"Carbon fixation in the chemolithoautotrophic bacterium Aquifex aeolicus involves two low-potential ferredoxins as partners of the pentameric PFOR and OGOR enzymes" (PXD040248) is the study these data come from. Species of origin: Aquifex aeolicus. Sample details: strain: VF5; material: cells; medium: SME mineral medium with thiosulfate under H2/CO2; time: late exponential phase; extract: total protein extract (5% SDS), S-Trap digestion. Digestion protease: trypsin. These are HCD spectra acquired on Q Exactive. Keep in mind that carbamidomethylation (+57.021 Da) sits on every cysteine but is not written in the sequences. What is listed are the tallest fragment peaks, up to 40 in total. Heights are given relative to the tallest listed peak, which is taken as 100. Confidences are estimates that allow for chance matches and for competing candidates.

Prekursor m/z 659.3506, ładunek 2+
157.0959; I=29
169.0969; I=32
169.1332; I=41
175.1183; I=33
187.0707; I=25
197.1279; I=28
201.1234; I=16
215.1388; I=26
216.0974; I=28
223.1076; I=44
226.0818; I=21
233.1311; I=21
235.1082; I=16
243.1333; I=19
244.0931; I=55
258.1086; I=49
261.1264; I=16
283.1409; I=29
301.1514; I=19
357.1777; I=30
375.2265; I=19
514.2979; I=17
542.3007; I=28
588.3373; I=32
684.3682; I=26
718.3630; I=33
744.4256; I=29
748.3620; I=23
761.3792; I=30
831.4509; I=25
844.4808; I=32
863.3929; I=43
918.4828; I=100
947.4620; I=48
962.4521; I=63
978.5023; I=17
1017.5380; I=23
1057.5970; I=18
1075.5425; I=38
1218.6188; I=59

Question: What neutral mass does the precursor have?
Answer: 1316.687 Da [(m/z − 1.00728) × 2].

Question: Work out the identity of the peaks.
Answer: y6 at 718.3630, y7 at 831.4509, y8 at 918.4828, y9 at 1017.5380, y12 at 1218.6188, b2 at 157.0959, b4 at 301.1514, b4-H2O at 283.1409

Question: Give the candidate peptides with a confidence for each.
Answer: VGGSVSIEELAEK
Chance of being right: 0.99

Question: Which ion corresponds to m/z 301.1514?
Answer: Ion: b4. m/z: 301.1514. Corresponds to the first 4 residues (VGGS), charge 1+.

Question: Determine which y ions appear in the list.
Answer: y6, y7, y8, y9 and y12.